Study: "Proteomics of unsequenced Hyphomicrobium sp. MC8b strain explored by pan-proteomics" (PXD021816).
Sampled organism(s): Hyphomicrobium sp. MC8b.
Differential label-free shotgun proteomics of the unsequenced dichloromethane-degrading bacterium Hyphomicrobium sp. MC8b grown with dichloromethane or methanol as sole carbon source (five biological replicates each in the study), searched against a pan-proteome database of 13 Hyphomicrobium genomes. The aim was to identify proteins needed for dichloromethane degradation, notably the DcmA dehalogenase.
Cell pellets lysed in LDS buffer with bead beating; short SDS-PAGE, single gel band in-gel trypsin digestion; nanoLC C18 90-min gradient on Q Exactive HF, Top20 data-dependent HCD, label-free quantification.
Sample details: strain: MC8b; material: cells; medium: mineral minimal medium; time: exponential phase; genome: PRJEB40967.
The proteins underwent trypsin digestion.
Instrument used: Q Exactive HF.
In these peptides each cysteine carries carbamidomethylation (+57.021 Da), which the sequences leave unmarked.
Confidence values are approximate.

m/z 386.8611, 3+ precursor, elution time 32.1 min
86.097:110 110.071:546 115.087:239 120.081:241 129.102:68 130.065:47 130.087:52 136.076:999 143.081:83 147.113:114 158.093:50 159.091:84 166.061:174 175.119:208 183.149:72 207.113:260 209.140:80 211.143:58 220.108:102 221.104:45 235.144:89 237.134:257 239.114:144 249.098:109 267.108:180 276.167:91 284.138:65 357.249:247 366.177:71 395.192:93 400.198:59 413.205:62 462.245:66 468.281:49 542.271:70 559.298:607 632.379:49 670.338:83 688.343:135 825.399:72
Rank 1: AYVHEPWTR, probability 99%
Chemical formula: C54H75N15O14 | Calculated monoisotopic mass: 1157.5618 Da | Explained intensity: 68% | Bonds covered: 6 of 8 | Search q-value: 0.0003 | Order not shown by the fragments: A1-V3
Peaks accounted for:
110.071 → imm H
136.076 → imm Y
158.093 → y1-NH3
159.091 → imm W
175.119 → y1
207.113 → a2
209.140 → int. VH-CO
237.134 → int. VH
239.114 → int. HE-CO
249.098 → int. HE-H2O
267.108 → int. HE
276.167 → y2
284.138 → int. PW
366.177 → int. VHE
400.198 → int. YVH
413.205 → y6^2+
462.245 → y3
542.271 → y4-NH3
559.298 → y4
688.343 → y5
825.399 → y6